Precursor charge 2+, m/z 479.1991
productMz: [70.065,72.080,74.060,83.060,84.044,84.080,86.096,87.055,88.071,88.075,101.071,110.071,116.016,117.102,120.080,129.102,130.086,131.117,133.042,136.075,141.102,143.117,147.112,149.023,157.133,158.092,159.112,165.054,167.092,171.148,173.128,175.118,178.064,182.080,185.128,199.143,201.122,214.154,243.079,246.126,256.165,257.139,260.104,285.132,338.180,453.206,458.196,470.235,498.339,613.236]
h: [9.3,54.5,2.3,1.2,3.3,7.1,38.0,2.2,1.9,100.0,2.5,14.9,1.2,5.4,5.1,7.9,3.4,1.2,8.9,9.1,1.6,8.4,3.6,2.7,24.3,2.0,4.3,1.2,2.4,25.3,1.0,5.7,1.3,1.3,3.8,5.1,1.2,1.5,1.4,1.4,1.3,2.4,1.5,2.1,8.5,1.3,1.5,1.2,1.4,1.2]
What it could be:
  ALC(cam)C(cam)DYR (70%)
Neutral mass: 956.384 Da
Fragment matches: imm. L/I at 86.10, a2 at 157.13, imm. Y at 136.08, imm. C(cam) at 133.04, y2 at 338.18, y1 at 175.12, b2 at 185.13, y1-NH3 at 158.09, y3 at 453.21, y4 at 613.24

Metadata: Runs compare knockout and wild-type samples across two acquisition batches. The later batch pairs liver and lung samples from individual knockout and wild-type animals; the earlier batch splits samples into H and L groups. Sample conditions: genotype: wild type. enzyme=trypsin. The method of fragmentation was HCD.